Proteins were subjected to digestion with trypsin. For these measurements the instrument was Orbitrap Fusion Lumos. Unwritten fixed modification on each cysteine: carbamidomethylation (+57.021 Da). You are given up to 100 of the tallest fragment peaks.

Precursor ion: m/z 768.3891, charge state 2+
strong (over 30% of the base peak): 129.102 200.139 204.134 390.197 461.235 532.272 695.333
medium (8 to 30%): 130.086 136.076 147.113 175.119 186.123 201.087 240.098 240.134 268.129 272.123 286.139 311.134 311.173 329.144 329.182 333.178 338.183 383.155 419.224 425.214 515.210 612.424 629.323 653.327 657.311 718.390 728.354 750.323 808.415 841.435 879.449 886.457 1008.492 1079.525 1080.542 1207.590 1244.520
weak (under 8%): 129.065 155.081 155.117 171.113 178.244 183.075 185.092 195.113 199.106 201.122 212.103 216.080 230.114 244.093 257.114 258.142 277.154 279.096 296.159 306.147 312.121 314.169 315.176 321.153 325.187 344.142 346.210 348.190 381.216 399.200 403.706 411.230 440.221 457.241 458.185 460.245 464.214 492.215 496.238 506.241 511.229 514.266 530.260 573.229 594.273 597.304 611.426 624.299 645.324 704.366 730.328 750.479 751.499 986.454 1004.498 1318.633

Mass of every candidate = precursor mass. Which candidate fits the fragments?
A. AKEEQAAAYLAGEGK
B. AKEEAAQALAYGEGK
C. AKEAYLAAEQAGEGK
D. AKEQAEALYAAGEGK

(D)

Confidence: confident
Peak assignments: 147.113 [y1], 204.134 [y2], 333.178 [y3], 390.197 [y4], 461.235 [y5], 532.272 [y6], 695.333 [y7], 808.415 [y8], 879.449 [y9], 1008.492 [y10], 1079.525 [y11], 1207.590 [y12], 200.139 [b2], 329.182 [b3], 457.241 [b4], 657.311 [b6], 728.354 [b7], 841.435 [b8], 1004.498 [b9], 129.102 [y1-H2O], 130.086 [y1-NH3], 186.123 [y2-H2O], 514.266 [y6-H2O], 496.238 [y10-NH3²⁺], 1318.633 [y13-H2O], 311.173 [b3-H2O], 440.221 [b4-NH3], 629.323 [a6], 129.065 [AG internal], 183.075 [AE-H2O internal], 201.087 [AE internal], 240.134 [KE-H2O internal], 244.093 [GEG internal], 258.142 [KE internal], 272.123 [AEA internal], 277.154 [LY internal], 296.159 [EAL-H2O internal], 311.134 [EQA-H2O internal], 314.169 [EAL internal], 329.144 [EQA internal], 348.190 [ALY internal], 419.224 [ALYA internal], 458.185 [EQAE internal], 136.076 [Y immonium]